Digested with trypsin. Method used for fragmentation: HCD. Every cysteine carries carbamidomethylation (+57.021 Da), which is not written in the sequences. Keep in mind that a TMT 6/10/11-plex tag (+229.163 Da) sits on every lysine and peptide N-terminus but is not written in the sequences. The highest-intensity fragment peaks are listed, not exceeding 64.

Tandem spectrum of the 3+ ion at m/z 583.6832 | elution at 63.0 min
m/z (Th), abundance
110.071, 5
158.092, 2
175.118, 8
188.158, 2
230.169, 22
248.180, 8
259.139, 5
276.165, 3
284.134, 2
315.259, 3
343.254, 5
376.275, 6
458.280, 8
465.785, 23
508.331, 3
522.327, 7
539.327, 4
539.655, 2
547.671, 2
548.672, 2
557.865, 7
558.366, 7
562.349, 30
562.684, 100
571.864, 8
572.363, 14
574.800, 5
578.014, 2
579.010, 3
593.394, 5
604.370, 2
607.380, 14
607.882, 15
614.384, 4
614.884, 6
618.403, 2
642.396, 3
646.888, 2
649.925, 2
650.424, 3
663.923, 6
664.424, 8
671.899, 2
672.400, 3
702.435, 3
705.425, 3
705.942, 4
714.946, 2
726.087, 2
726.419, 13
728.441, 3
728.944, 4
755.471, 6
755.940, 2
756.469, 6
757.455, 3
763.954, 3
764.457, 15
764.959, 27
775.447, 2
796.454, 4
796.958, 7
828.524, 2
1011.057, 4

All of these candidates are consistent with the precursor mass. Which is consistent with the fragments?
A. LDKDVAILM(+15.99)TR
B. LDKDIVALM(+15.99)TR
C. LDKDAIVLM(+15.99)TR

Candidate B.

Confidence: high, 99%
Ion assignments: 158.092 -> y1-NH3, 175.118 -> y1, 230.169 -> whole tag, 259.139 -> y2-NH3, 276.165 -> y2, 315.259 -> a1, 343.254 -> b1, 458.280 -> b2, 465.785 -> b4²⁺, 522.327 -> b5²⁺, 562.349 -> precursor-CH4SO³⁺, 571.864 -> b6²⁺, 607.380 -> b7²⁺, 607.882 -> b7²⁺ isotope, 642.396 -> y6-CH4SO, 663.923 -> b8²⁺, 664.424 -> b8²⁺ isotope, 755.471 -> y7-CH4SO